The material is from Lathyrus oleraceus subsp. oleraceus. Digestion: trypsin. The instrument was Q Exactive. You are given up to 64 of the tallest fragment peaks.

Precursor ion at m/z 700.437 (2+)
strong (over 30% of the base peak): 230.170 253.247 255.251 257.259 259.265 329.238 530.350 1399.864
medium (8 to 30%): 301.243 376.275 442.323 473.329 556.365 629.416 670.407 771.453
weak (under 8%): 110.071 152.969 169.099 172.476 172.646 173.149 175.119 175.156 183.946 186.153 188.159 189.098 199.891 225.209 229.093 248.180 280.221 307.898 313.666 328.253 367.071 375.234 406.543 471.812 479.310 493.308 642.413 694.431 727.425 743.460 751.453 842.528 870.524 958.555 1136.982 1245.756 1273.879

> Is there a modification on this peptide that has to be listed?
Yes, report a TMT 6/10/11-plex tag on the N-terminus and a TMT 6/10/11-plex tag on K9.

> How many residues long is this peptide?
9 residues long.

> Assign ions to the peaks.
intact tag = 230.170, a1 = 301.243, b1 = 329.238, y1 = 376.275, b2 = 442.323, y2 = 473.329, y3 = 530.350, b3 = 556.365, y4 = 629.416, a4 = 642.413, b4 = 670.407, a5 = 743.460, b5 = 771.453, a6 = 842.528, b6 = 870.524, y7 = 958.555, parent = 1399.864

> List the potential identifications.
(tmt)-VINNTVGPK(tmt)
Match probability: 99%

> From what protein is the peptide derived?
GMP synthase [glutamine-hydrolyzing] (KIW84_070879, A0A9D4VIP7, Pisum sativum), residues 217 to 225; the same sequence is also encoded elsewhere (other genes: 1).